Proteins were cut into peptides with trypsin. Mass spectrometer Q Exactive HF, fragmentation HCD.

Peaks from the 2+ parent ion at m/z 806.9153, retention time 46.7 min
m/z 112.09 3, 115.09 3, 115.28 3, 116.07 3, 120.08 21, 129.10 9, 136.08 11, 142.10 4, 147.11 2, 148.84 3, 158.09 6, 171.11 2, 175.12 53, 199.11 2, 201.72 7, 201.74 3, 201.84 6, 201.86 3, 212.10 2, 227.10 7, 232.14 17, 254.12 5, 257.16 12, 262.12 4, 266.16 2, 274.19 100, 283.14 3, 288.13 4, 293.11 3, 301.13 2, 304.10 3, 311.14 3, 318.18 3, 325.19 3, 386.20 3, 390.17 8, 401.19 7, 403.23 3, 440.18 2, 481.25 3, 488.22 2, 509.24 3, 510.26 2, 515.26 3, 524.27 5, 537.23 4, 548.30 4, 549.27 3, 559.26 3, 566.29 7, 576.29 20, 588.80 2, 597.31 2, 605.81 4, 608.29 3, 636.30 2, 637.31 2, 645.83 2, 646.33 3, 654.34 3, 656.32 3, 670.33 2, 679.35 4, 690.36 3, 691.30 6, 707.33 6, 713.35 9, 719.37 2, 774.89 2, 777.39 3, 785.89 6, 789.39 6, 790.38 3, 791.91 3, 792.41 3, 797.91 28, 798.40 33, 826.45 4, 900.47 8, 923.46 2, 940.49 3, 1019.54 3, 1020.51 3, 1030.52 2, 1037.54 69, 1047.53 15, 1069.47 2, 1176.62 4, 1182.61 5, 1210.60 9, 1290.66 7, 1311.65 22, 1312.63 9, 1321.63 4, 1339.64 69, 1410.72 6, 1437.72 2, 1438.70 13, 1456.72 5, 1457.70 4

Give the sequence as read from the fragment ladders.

Precursor m/z 806.9153 at 2+ works out to 1611.816 Da neutral mass.

y series | from C-terminus | start H2O + H+ (19.018):
y1 175.12: +156.10 = R
y2 274.19: +99.07 = V
y3 403.23: +129.04 = E
y4 566.29: +163.06 = Y
y5 713.35: +147.06 = F
y6 826.45: +113.10 = L/I
y7 940.49: +114.04 = N
y8 1037.54: +97.05 = P
Going from the last y ion to the whole peptide (MH+): 575.28 = a stretch that the mass alone does not identify

The b-ion series, read from the N-terminus, with a start of 1.007 (one proton):
b 576.29: +575.28 = a stretch that the mass alone does not identify
b 900.47: +324.18 = a stretch that the mass alone does not identify
b 1047.53: +147.06 = F
b 1210.60: +163.07 = Y
b 1339.64: +129.04 = E
b 1438.70: +99.06 = V
The last b ion falls 156.11 short of MH+ minus water, which corresponds to R

Combined: (575.28 Da)PNLFYEVR. These steps give only the mass of each gap. L = Leu or Ile.

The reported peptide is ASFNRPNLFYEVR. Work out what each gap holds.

575.28: ASFNR, 575.282 by calculation
Total: 1611.816 Da calculated, 1611.816 Da from the precursor.

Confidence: 99%
Annotated peaks: [(112.09, "imm. R-17"), (120.08, "imm. F"), (136.08, "imm. Y"), (158.09, "y1-17"), (175.12, "y1"), (212.10, "int(PN)"), (257.16, "y2-17"), (262.12, "int(FN)"), (274.19, "y2"), (283.14, "int(FY-28)"), (288.13, "b3-18"), (293.11, "int(YE)"), (311.14, "int(FY)"), (325.19, "int(PNL)"), (386.20, "y3-17"), (403.23, "y3"), (440.18, "int(FYE)"), (510.26, "y8-18^2"), (515.26, "b9-18^2"), (524.27, "b9^2"), (548.30, "a5"), (549.27, "y4-17"), (559.26, "b5-17"), (566.29, "y4"), (576.29, "b5"), (588.80, "y9-17^2"), (597.31, "y9^2"), (605.81, "b10^2"), (645.83, "y10-17^2"), (646.33, "y10-17^2+i"), (654.34, "y10^2"), (670.33, "b11^2"), (713.35, "y5"), (719.37, "y11-17^2"), (797.91, "p-18^2"), (798.40, "p-17^2"), (826.45, "y6"), (900.47, "b8"), (923.46, "y7-17"), (940.49, "y7"), (1019.54, "y8-18"), (1020.51, "y8-17"), (1030.52, "b9-17"), (1037.54, "y8"), (1047.53, "b9"), (1176.62, "y9-17"), (1182.61, "a10"), (1210.60, "b10"), (1290.66, "y10-17"), (1311.65, "a11"), (1321.63, "b11-18"), (1339.64, "b11"), (1410.72, "a12"), (1437.72, "y11-17"), (1438.70, "b12")]